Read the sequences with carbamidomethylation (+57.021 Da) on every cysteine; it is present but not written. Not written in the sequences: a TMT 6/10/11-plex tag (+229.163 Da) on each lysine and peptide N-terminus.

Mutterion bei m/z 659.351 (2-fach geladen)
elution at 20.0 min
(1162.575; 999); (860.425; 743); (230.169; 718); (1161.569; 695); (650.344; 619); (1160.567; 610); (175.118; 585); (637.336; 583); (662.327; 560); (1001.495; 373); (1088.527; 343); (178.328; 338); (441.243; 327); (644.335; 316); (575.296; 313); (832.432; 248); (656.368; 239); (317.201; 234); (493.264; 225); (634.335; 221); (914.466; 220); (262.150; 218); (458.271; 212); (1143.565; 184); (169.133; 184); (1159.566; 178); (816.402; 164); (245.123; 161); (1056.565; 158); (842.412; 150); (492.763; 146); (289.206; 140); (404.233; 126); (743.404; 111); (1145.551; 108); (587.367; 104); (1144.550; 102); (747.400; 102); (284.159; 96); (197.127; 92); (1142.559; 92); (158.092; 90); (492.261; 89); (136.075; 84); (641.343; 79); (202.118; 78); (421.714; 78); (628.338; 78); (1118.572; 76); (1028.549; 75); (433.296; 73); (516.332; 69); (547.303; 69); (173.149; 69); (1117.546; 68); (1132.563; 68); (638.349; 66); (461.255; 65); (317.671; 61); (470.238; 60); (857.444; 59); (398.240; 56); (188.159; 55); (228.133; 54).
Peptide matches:
1. SSGNSPTPVSR: high
Modified residues: only the fixed ones
Chemical formula: C51[13C]4H93N16[15N]O20
Theoretical neutral mass: 1316.6887 Da
From protein: BAG family molecular chaperone regulator 4 (BAG4, O95429)
Protein positions: 175-185
Taxon: Homo sapiens
Observed mass: 1316.687 Da
Order not shown by the fragments: P6-T7, P8-V9
Assignments:
y1-17 158.092
internal PV-28 169.133
y1 175.118
internal PV 197.127
tag ion 230.169
y2-17 245.123
y2 262.150
internal PVS 284.159
a1 289.206
b1 317.201
b2 404.233
y4-17 441.243
y4 458.271
b3 461.255
a4 547.303
b4 575.296
a5 634.335
precursor-18^2 650.344
y6 656.368
b5 662.327
y7 743.404
a7 832.432
b7-18 842.412
y8 857.444
b7 860.425
y9 914.466
y10 1001.495

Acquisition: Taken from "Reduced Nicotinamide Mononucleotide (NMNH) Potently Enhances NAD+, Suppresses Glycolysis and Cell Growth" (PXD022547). The sample material stems from Homo sapiens. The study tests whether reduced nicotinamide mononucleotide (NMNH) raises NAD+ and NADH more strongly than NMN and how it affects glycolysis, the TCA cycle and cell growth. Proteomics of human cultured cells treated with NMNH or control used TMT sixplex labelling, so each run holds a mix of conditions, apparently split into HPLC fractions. Peptides were produced with trypsin as the protease. Which instrument and fragmentation? Orbitrap Fusion Lumos and HCD.